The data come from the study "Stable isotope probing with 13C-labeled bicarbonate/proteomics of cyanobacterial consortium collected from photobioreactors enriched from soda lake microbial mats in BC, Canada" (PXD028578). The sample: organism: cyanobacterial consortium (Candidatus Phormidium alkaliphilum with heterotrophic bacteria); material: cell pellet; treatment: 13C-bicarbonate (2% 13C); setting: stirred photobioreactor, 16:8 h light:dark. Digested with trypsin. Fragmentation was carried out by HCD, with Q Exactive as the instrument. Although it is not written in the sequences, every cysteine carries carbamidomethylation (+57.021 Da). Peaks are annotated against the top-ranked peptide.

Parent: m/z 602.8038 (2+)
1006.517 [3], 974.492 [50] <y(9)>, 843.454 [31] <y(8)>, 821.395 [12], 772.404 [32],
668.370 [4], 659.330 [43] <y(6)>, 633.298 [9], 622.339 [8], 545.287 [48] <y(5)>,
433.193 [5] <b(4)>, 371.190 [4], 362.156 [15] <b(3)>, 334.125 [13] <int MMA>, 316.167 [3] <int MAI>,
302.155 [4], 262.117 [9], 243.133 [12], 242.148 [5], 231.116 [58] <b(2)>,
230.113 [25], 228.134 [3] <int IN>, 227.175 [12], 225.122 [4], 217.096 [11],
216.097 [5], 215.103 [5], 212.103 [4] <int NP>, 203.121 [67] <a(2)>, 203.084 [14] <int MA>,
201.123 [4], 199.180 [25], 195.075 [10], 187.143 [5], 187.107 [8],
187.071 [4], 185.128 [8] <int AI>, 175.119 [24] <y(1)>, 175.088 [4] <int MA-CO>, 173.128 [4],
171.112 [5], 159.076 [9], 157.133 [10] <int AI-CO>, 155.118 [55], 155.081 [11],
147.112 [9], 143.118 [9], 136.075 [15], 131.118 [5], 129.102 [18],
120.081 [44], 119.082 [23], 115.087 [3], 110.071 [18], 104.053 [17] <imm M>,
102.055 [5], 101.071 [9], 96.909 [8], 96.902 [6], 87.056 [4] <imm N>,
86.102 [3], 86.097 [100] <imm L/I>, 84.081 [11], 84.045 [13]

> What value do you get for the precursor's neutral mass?
M = (m/z − 1.00728) × 2 = 1203.593 Da.

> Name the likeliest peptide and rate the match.
VMMAINPAAMR [99%]

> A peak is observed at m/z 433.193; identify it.
The annotation at m/z 433.193 is b(4), which stands for the first 4 residues (VMMA), charge 1+.

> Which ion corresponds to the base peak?
The ion imm L/I gives the peak at m/z 86.097; it corresponds to the immonium ion of leucine or isoleucine.